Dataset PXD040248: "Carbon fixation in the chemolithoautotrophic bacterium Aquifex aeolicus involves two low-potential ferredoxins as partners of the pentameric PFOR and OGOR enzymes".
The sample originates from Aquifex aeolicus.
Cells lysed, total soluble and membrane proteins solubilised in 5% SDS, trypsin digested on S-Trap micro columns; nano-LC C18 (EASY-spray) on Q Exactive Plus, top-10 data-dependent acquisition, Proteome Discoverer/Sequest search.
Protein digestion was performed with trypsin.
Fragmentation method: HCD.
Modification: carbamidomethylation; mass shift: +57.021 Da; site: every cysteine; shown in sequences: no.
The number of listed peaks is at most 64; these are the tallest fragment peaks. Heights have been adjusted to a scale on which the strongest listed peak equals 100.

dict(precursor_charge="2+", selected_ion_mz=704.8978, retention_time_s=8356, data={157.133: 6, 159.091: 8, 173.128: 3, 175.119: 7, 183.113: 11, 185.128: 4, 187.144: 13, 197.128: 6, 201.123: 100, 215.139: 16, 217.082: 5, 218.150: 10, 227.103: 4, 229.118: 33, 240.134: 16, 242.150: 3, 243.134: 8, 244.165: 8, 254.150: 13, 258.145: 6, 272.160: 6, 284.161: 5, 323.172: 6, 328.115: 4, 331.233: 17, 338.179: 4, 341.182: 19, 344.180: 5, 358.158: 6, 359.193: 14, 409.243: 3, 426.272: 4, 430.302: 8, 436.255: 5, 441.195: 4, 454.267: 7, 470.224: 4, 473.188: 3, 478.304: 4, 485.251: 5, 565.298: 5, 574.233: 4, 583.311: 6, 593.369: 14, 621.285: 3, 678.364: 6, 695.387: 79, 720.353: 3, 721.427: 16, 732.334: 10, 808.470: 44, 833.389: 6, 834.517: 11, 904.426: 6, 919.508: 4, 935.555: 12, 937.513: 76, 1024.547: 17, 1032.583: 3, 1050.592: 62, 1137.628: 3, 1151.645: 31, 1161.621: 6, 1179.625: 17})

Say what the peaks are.
173.13 = int. SL-CO, 175.12 = y1, 183.11 = int. SL-H2O, 187.14 = int. LT-CO, 197.13 = int. LT-H2O, 201.12 = int. SL, 215.14 = int. LT, 240.13 = b3-H2O, 243.13 = int. LE, 258.15 = b3, 338.18 = y2, 341.18 = b4-H2O, 344.18 = int. TLE, 359.19 = b4, 454.27 = b5-H2O, 485.25 = y3, 583.31 = b6-H2O, 678.36 = y5-NH3, 695.39 = y5, 808.47 = y6, 919.51 = y7-H2O, 937.51 = y7, 1032.58 = y8-H2O, 1050.59 = y8, 1151.65 = y9

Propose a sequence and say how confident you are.
- GSLTLELPLFYR 0.99
Probable co-eluting peptide: DLEDTLQYVLAK, 2+, precursor 704.37. Ions: 218.15 = y2, 229.12 = b2, 331.23 = y3, 358.16 = b3, 430.30 = y4, 473.19 = b4, 574.23 = b5, 593.37 = y5, 721.43 = y6, 935.56 = y8, 1179.63 = y10